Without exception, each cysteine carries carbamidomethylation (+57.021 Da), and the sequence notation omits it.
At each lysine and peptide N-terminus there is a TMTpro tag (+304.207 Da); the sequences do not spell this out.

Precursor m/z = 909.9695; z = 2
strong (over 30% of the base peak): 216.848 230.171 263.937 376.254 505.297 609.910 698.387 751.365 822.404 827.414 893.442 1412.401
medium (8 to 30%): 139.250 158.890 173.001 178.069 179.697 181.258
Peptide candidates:
1. AEMDAAVESCK, probability 99%
Monoisotopic mass: 1817.9149 Da; Precursor error: +5.3 ppm; Share of listed intensity explained: 50%; Backbone bonds with an ion: 6 of 10; Neutral mass: 1817.924 Da
Labelled peaks:
376.25: b1
505.30: b2
698.39: y3
751.37: b4
822.40: b5
893.44: b6

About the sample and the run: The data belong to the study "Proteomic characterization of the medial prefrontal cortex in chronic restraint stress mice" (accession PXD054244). The sample analysed here came from Mus musculus. Sample conditions: material: medial prefrontal cortex. Digestion was done with trypsin. Instrument | Orbitrap Fusion Lumos.